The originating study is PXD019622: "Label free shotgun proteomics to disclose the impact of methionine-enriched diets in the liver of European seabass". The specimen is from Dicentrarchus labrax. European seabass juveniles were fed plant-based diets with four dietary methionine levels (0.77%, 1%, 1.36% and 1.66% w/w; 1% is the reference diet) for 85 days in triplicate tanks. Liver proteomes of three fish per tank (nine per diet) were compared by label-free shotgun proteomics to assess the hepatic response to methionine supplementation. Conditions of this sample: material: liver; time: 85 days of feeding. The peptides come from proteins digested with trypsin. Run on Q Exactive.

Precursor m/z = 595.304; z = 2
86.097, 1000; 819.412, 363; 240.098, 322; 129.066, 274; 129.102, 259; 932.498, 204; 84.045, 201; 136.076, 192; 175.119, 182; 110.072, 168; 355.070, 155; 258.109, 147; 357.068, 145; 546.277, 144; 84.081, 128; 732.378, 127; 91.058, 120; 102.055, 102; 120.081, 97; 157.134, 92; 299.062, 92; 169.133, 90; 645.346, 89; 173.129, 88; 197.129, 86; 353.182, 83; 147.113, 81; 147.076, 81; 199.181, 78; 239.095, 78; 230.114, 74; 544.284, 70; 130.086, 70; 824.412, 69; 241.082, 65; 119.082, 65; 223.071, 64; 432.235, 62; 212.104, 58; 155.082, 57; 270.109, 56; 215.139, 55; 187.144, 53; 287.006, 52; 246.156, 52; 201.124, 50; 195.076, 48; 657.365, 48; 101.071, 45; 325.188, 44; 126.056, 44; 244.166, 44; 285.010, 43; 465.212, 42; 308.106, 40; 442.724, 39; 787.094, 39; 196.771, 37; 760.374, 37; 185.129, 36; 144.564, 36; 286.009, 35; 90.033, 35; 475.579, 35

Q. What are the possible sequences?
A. EQLSSVNWAR
Conf.: 99%

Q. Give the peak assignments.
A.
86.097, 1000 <L/I immonium>; 819.412, 363 <y7>; 240.098, 322 <b2-H2O>; 129.066, 274 <?>; 129.102, 259 <?>; 932.498, 204 <y8>; 84.045, 201 <E-H2O immonium>; 136.076, 192 <?>; 175.119, 182 <y1>; 110.072, 168 <?>; 355.070, 155 <?>; 258.109, 147 <b2>; 357.068, 145 <?>; 546.277, 144 <y4>; 84.081, 128 <?>; 732.378, 127 <y6>; 91.058, 120 <?>; 102.055, 102 <a1>; 120.081, 97 <?>; 157.134, 92 <?>; 299.062, 92 <?>; 169.133, 90 <?>; 645.346, 89 <y5>; 173.129, 88 <internal-LS-CO>; 197.129, 86 <?>; 353.182, 83 <b3-H2O>; 147.113, 81 <?>; 147.076, 81 <?>; 199.181, 78 <?>; 239.095, 78 <?>; 230.114, 74 <a2>; 544.284, 70 <?>; 130.086, 70 <?>; 824.412, 69 <?>; 241.082, 65 <b2-NH3>; 119.082, 65 <?>; 223.071, 64 <?>; 432.235, 62 <y3>; 212.104, 58 <?>; 155.082, 57 <?>; 270.109, 56 <?>; 215.139, 55 <?>; 187.144, 53 <?>; 287.006, 52 <?>; 246.156, 52 <y2>; 201.124, 50 <internal-LS>; 195.076, 48 <?>; 657.365, 48 <?>; 101.071, 45 <Q immonium>; 325.188, 44 <?>; 126.056, 44 <?>; 244.166, 44 <?>; 285.010, 43 <?>; 465.212, 42 <?>; 308.106, 40 <?>; 442.724, 39 <?>; 787.094, 39 <?>; 196.771, 37 <?>; 760.374, 37 <?>; 185.129, 36 <?>; 144.564, 36 <?>; 286.009, 35 <?>; 90.033, 35 <?>; 475.579, 35 <?>

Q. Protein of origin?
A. Zinc finger protein-like 1 (zfpl1, A0A8C4I3M8), residues 120 to 129.

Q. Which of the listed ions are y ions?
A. y1, y2, y3, y4, y5, y6, y7 and y8.